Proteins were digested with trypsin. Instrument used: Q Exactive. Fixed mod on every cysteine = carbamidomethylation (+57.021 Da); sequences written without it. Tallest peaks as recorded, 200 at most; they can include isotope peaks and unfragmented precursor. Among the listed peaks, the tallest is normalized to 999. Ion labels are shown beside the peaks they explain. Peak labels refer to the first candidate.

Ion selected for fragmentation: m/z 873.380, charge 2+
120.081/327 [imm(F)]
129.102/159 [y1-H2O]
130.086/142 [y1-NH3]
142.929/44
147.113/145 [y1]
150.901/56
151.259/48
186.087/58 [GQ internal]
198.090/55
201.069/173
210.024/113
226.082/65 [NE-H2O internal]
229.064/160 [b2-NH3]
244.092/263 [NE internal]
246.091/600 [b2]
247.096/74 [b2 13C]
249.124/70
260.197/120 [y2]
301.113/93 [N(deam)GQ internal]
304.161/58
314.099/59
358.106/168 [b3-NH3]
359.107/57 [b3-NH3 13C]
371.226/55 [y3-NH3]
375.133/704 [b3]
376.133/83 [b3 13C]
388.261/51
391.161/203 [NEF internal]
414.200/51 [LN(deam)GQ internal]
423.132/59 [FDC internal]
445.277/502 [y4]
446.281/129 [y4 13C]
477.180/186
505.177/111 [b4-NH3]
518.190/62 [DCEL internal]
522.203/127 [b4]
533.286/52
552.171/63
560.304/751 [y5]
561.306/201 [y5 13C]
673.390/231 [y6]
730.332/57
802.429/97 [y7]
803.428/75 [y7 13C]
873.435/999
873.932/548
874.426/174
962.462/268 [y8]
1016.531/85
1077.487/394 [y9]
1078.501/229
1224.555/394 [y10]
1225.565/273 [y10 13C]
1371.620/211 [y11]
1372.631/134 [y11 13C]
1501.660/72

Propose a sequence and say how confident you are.
  MNEFFDCELN(deam)GQLK - 99%

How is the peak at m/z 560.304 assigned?
It is y5 at m/z 560.304: the last 5 residues (NGQLK), charge 1+.

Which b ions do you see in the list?
b2, b3 and b4.